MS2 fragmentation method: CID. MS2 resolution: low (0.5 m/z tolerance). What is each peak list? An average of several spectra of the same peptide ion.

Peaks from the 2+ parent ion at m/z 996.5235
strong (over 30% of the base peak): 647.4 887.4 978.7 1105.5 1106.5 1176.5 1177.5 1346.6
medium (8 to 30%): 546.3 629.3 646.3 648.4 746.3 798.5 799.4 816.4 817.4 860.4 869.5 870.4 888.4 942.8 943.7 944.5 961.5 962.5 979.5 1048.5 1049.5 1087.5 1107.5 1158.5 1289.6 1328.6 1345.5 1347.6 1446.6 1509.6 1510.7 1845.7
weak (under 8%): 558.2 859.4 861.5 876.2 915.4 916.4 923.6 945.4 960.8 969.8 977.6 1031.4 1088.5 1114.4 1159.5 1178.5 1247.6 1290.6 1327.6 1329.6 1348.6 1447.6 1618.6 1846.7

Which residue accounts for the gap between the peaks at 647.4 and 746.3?
The gap amounts to 98.9; the matching residue is valine (V) at residue mass 99.1.

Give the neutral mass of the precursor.
1991.032 Da, which is the difference m/z − 1.00728 multiplied by 2.

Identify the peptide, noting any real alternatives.
GIAQLYGIAGSTNVTGDQVK
P(correct): 99%
Runners-up: nothing close

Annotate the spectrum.
ion	m/z
y5	546.3
y6	647.4
y7	746.3
y8	860.4
y9	961.5
y10	1048.5
y11	1105.5
y12	1176.5
y13	1289.6
y14	1346.6
y15	1509.6
b6	646.3
b8	816.4
b9	887.4
b10	944.5
b15	1446.6
y11-H2O	1087.5
y12-H2O	1158.5
b8-H2O	798.5
b9-H2O	869.5
b12-H2O	1114.4
b14-H2O	1327.6
a9	859.4
a10	916.4
b6-NH3 or y6-H2O	629.3
b14-NH3 or y14-H2O	1328.6
y6 isotope	648.4
b8 isotope	817.4
y8 isotope	861.5
b9 isotope	888.4
b10 isotope	945.4
y9 isotope	962.5
y10 isotope	1049.5
y11 isotope	1106.5
y12 isotope	1177.5
y13 isotope	1290.6
y14 isotope	1347.6
b15 isotope	1447.6
y15 isotope	1510.7

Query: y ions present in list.
y5, y6, y7, y8, y9, y10, y11, y12, y13, y14 and y15.

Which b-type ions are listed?
b6, b8, b9, b10 and b15.

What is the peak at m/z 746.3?
m/z 746.3, ion y7, the last 7 residues (VTGDQVK), charge 1+.

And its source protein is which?
Fructose-1,6-bisphosphatase 1 (Fbp1, P19112), residues 53 to 72.